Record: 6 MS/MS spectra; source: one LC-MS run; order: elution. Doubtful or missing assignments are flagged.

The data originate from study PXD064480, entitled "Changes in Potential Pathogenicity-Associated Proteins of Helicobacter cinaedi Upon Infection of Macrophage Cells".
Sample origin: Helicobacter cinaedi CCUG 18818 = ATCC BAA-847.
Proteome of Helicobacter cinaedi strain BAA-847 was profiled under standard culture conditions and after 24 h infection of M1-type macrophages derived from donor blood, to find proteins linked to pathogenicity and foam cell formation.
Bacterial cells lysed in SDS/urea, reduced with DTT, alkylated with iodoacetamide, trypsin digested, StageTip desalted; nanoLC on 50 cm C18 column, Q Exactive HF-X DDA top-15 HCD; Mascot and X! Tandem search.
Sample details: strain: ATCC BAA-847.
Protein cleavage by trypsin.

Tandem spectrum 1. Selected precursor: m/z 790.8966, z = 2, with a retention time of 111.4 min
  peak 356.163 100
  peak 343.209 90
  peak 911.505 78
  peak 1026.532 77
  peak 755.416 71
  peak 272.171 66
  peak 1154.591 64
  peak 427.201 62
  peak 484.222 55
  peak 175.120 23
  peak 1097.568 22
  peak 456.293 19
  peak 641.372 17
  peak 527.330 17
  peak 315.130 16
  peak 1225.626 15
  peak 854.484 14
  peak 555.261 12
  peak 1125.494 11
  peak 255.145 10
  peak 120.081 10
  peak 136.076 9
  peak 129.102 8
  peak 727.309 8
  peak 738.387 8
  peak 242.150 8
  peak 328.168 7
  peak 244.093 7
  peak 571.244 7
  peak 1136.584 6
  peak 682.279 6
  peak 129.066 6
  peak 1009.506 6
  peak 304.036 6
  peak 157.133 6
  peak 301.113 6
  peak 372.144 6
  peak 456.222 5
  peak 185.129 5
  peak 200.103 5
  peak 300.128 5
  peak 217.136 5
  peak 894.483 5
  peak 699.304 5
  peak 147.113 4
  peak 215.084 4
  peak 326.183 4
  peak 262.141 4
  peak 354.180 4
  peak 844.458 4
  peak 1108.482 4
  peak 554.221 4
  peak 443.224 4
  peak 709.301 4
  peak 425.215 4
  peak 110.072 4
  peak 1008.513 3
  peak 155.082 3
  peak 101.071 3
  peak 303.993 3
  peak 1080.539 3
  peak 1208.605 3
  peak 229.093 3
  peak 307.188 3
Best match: C(pyrocam)VLAGADGVNNAIAPR - 0.70
Peaks accounted for:
* 356.163 = b3+
* 343.209 = y3+
* 911.505 = y9+
* 1026.532 = y10+
* 755.416 = y7+
* 272.171 = y2+
* 1154.591 = y12+
* 427.201 = b4+
* 484.222 = b5+
* 175.120 = y1+
* 1097.568 = y11+
* 456.293 = y4+
* 641.372 = y6+
* 527.330 = y5+
* 315.130 = int(AGAD)
* 1225.626 = y13+
* 854.484 = y8+
* 555.261 = b6+
* 1125.494 = b12+
* 255.145 = y2-NH3+
* 727.309 = b8+
* 738.387 = y7-NH3+
* 242.150 = int(LAG)
* 328.168 = a3+
* 244.093 = int(GAD)
* 1136.584 = y12-H2O+
* 129.066 = int(AG)
* 1009.506 = y10-NH3+
* 157.133 = int(LA-CO)
* 301.113 = int(GADG)
* 185.129 = int(LA)
* 200.103 = int(AGA)
* 300.128 = int(NNA)
* 894.483 = y9-NH3+
* 215.084 = a2+
* 326.183 = y3-NH3+
* 1108.482 = b12-NH3+
* 709.301 = b8-H2O+
* 1008.513 = y10-H2O+
* 101.071 = int(AG-CO)
* 1080.539 = y11-NH3+
* 1208.605 = y13-NH3+
* 229.093 = int(NN)

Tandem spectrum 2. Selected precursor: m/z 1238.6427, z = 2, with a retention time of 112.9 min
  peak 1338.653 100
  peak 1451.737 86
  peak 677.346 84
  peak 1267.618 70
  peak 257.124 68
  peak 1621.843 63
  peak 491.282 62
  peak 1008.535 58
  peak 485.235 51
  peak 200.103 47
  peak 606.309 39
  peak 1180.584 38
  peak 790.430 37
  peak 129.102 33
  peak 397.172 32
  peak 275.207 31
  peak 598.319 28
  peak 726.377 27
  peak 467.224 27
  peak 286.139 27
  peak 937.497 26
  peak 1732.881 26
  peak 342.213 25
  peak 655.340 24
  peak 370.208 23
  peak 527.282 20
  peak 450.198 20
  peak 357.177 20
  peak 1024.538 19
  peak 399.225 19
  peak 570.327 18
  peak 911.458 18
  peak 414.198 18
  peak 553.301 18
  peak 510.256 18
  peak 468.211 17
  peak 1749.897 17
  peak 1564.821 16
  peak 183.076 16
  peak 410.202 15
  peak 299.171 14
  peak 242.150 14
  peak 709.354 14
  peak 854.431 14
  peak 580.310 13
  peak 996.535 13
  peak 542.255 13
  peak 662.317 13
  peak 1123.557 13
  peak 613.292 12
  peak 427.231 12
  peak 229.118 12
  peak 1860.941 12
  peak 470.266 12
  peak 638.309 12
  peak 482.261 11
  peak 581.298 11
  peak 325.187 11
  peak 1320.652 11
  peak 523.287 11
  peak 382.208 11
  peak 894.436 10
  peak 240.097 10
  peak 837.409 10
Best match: AQGIDLQQGIIASGDAFIADSEKK selected as M+1 - 0.99
Modifications: none
Molecular formula: C107H175N29O38
Monoisotopic mass: 2474.2653 Da
Order taken from the database: A1-Q2, S21-E22
Peaks accounted for:
* 1338.653 = y13+
* 1451.737 = y14+
* 677.346 = y6+
* 1267.618 = y12+
* 257.124 = b3+
* 1621.843 = y16+
* 491.282 = y4+
* 1008.535 = y9+
* 485.235 = b5+
* 200.103 = b2+
* 606.309 = y5+
* 1180.584 = y11+
* 790.430 = y7+
* 129.102 = y1-H2O+
* 275.207 = y2+
* 598.319 = b6+
* 726.377 = b7+
* 467.224 = b5-H2O+
* 286.139 = int(GID)
* 937.497 = y8+
* 1732.881 = y17-NH3+
* 342.213 = a4+
* 370.208 = b4+
* 357.177 = int(DLQ)
* 1024.538 = b10+
* 399.225 = int(GIDL)
* 570.327 = a6+
* 911.458 = b9+
* 414.198 = int(QGID)
* 468.211 = b5-NH3+
* 1749.897 = y17+
* 1564.821 = y15+
* 183.076 = b2-NH3+
* 299.171 = int(QGI)
* 242.150 = int(LQ)
* 709.354 = b7-NH3+
* 854.431 = b8+
* 580.310 = b6-H2O+
* 1123.557 = y10+
* 427.231 = int(LQQG)
* 229.118 = int(ID)
* 1860.941 = y18-NH3+
* 581.298 = b6-NH3+
* 1320.652 = y13-H2O+
* 894.436 = b9-NH3+
* 240.097 = b3-NH3+
* 837.409 = b8-NH3+

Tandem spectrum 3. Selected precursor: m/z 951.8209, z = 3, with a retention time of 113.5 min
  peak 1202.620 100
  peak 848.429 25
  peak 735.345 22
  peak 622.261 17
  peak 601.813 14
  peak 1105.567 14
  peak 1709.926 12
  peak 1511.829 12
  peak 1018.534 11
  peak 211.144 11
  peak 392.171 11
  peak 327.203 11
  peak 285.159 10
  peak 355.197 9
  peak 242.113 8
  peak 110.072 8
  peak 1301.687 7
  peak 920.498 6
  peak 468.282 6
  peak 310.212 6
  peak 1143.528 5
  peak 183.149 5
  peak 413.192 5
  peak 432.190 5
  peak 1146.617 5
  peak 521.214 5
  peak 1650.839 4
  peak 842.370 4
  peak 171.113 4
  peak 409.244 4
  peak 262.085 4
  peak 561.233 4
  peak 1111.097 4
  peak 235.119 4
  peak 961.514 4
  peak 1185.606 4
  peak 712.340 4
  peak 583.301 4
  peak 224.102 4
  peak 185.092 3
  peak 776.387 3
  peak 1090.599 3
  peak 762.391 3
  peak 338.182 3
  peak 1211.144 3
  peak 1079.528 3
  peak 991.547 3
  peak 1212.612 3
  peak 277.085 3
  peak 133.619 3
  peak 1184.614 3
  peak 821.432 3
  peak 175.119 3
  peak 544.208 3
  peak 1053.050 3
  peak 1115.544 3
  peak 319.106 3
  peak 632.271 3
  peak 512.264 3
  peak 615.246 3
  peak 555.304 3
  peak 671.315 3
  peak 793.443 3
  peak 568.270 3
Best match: LGNM(ox)EAVQFHPTPLVPSGILLTEGC(cam)R selected as M+1 - 0.99
Modifications: oxidation on M4 and carbamidomethylation on C25
Molecular formula: C125H202N34O38S2
Monoisotopic mass: 2851.4361 Da
Protein match: Fumarate reductase flavoprotein subunit (frdA, A0AAI8MPC7)
Protein positions: 248-273
Organism: Helicobacter cinaedi
Order taken from the database: L1-G2, V7-H10, P11-T12, P13-L14, G24-C25
Peaks accounted for:
* 1202.620 = y11+
* 848.429 = y7+
* 735.345 = y6+
* 622.261 = y5+
* 601.813 = y11++
* 1105.567 = y10+
* 1709.926 = y16+
* 1511.829 = y14+
* 1018.534 = y9+
* 211.144 = int(PL)
* 392.171 = y3+
* 285.159 = b3+
* 355.197 = int(PSGI)
* 242.113 = int(PSG)
* 110.072 = Imm-H
* 1301.687 = y12+
* 468.282 = int(PSGIL)
* 310.212 = int(PLV)
* 1143.528 = b10+
* 183.149 = int(PL-CO)
* 413.192 = int(QFH)
* 432.190 = b4+
* 1146.617 = y21++
* 521.214 = y4+
* 1650.839 = b15+
* 842.370 = b8-NH3+
* 171.113 = b2+
* 409.244 = int(PTPL)
* 262.085 = int(NM(ox))
* 561.233 = b5+
* 1111.097 = y20++
* 235.119 = int(HP)
* 961.514 = y8+
* 224.102 = int(PSG-H2O)
* 185.092 = int(PS)
* 776.387 = b14++
* 1211.144 = y22++
* 1079.528 = b10-CH4SO+
* 277.085 = int(M(ox)E)
* 1184.614 = y11-H2O+
* 175.119 = y1+
* 544.208 = b5-NH3+
* 1053.050 = y19-NH3++
* 319.106 = int(GNM(ox))
* 632.271 = b6+
* 512.264 = int(VQFH)
* 615.246 = b6-NH3+
* 671.315 = b12++
* 568.270 = b6-CH4SO+

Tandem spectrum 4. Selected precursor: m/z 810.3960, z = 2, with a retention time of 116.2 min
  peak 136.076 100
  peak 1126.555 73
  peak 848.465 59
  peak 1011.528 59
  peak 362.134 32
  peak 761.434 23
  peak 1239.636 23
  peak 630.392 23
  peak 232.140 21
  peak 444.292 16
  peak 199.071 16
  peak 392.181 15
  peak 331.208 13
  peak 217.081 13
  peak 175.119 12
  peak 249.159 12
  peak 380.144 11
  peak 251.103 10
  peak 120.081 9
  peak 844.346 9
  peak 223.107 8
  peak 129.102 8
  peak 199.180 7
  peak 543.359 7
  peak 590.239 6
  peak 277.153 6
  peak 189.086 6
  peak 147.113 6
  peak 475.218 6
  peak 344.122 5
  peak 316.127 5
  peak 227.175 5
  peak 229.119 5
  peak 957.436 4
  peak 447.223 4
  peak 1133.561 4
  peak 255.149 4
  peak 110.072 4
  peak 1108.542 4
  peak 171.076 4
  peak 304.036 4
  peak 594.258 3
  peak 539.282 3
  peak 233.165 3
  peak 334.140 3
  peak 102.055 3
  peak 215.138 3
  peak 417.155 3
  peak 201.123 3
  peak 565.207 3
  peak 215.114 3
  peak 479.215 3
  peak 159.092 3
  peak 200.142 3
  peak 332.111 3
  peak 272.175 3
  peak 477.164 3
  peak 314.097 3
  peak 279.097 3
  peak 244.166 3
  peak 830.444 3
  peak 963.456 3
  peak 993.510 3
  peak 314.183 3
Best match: ESYLDYSMSVIVGR selected as M+1 - 0.99
Modifications: none
Molecular formula: C71H111N17O24S
Monoisotopic mass: 1617.7709 Da
Protein match: DNA gyrase subunit A (gyrA, A0ABN0BA72)
Protein positions: 20-33
Organism: Helicobacter cinaedi
Order taken from the database: E1-S2
Peaks accounted for:
* 136.076 = Imm-Y
* 1126.555 = y10+
* 848.465 = y8+
* 1011.528 = y9+
* 362.134 = b3-H2O+
* 761.434 = y7+
* 1239.636 = y11+
* 630.392 = y6+
* 232.140 = y2+
* 444.292 = y4+
* 199.071 = b2-H2O+
* 392.181 = int(YLD)
* 331.208 = y3+
* 217.081 = b2+
* 175.119 = y1+
* 249.159 = int(YL-CO)
* 380.144 = b3+
* 251.103 = int(SY)
* 223.107 = int(SY-CO)
* 543.359 = y5+
* 590.239 = b5-H2O+
* 277.153 = int(YL)
* 189.086 = a2+
* 475.218 = b4-H2O+
* 229.119 = int(LD)
* 1108.542 = y10-H2O+
* 102.055 = a1+
* 201.123 = int(LD-CO)
* 215.114 = y2-NH3+
* 479.215 = int(SYLD)
* 279.097 = int(DY)
* 993.510 = y9-H2O+
* 314.183 = y3-NH3+

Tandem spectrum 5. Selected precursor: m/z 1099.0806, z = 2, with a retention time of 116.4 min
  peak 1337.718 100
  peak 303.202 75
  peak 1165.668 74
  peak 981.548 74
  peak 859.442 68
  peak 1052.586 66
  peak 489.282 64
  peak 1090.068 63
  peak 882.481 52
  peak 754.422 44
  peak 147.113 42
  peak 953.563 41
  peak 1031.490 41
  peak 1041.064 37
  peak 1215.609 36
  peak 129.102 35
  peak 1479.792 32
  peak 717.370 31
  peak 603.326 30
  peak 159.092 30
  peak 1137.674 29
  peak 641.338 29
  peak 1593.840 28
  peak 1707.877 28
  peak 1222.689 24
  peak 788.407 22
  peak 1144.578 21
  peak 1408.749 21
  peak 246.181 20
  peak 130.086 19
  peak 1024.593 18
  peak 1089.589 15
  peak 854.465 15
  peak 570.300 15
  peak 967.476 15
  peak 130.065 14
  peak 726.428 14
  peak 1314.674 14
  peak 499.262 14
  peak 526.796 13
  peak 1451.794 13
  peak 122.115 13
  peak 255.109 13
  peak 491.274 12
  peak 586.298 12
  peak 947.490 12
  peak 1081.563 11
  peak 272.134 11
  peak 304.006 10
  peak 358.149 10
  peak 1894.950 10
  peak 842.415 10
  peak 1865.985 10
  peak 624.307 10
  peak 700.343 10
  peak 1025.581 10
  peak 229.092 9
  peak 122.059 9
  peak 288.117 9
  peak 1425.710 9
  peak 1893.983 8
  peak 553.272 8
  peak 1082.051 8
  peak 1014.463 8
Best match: DRLNAALQVALGDAANNWGVK selected as M+1 - 0.99
Modifications: none
Molecular formula: C95H154N30O30
Monoisotopic mass: 2195.1447 Da
Protein match: Mec-2 family protein (HCBAA847_1951, A0AAI8MPP6)
Protein positions: 133-153
Organism: Helicobacter cinaedi
Order taken from the database: L3-N4
Peaks accounted for:
* 1337.718 = b13+
* 303.202 = y3+
* 1165.668 = b11+
* 981.548 = b9+
* 859.442 = y8+
* 1052.586 = b10+
* 489.282 = y4+
* 1090.068 = parent-NH3++
* 882.481 = b8+
* 754.422 = b7+
* 147.113 = y1+
* 1031.490 = y10+
* 1041.064 = y20++
* 1215.609 = y12+
* 129.102 = y1-H2O+
* 1479.792 = b15+
* 717.370 = y6+
* 603.326 = y5+
* 159.092 = Imm-W
* 1137.674 = a11+
* 641.338 = b6+
* 1593.840 = b16+
* 1707.877 = b17+
* 1222.689 = b12+
* 788.407 = y7+
* 1144.578 = y11+
* 1408.749 = b14+
* 246.181 = y2+
* 130.086 = y1-NH3+
* 1024.593 = a10+
* 570.300 = b5+
* 967.476 = b19-NH3++
* 726.428 = a7+
* 1314.674 = y13+
* 499.262 = b4+
* 526.796 = b10++
* 1451.794 = a15+
* 255.109 = b2-NH3+
* 586.298 = y5-NH3+
* 947.490 = b18++
* 272.134 = b2+
* 358.149 = int(NWG)
* 842.415 = y8-NH3+
* 624.307 = b6-NH3+
* 700.343 = y6-NH3+
* 229.092 = int(NN)
* 1425.710 = y14-NH3+
* 553.272 = b5-NH3+
* 1014.463 = y10-NH3+

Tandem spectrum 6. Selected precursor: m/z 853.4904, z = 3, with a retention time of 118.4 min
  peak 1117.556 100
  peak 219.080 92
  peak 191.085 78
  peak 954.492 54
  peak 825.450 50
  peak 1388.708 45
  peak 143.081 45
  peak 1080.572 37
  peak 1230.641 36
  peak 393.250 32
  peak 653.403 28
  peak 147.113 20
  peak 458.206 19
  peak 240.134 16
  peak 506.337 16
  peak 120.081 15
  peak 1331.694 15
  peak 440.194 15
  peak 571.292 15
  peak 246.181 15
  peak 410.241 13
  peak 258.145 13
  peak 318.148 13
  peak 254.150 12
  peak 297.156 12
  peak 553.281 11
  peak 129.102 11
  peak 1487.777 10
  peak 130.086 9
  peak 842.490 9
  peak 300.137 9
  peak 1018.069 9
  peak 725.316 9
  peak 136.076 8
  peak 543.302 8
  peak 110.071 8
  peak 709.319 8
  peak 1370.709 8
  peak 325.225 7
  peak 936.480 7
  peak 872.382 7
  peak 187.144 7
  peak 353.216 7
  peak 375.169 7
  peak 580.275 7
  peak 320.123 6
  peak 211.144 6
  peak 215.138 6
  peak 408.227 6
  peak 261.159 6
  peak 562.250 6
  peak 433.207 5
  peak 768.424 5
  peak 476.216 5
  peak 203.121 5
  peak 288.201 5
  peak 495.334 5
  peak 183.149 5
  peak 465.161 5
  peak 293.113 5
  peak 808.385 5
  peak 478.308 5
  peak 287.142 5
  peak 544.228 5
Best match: LPAQLPPIAVVQHIPPTFGSSFIK selected as M+1 - 0.60
Peaks accounted for:
* 1080.572 = y10+
* 147.113 = y1+
* 120.081 = Imm-F
* 410.241 = b4+
* 129.102 = y1-H2O+
* 130.086 = y1-NH3+
* 1018.069 = y19++
* 110.071 = Imm-H
* 211.144 = b2+
* 183.149 = a2+